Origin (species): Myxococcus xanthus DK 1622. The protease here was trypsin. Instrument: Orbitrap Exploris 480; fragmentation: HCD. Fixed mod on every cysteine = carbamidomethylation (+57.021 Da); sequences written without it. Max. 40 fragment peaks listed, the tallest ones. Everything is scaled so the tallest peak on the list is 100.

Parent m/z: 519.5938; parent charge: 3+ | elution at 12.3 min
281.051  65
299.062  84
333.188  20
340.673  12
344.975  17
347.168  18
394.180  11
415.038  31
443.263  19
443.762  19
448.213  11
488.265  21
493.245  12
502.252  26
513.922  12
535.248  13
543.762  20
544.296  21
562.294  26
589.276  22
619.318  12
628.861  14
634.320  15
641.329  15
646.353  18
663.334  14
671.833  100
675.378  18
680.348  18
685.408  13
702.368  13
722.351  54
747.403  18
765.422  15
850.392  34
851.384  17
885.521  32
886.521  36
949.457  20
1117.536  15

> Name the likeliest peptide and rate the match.
LTGGAAHVTDVSN(+0.98)ASR
P(correct): 99%

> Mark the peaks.
y3 +ASR	333.188
y4 +N(+0.98)	448.213
y5 +S	535.248
y6 +V	634.320
y8 +TD	850.392
y9 +V	949.457
y10++ +H	543.762
y14++	671.833
y15++ +T	722.351
prec-NH3+++	513.922

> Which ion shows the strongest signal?
mz=671.833; ion=y14++; description=the last 14 residues (GGAAHVTDVSNASR), charge 2+

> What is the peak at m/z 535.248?
Ion: y5. m/z: 535.248. Corresponds to the last 5 residues (SNASR), charge 1+.

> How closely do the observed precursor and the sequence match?
Calculation gives m/z 519.5936, hence an error of +0.3 ppm.

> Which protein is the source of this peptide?
Glycerol kinase (glpK, Q1CXI5), residues 174 to 189.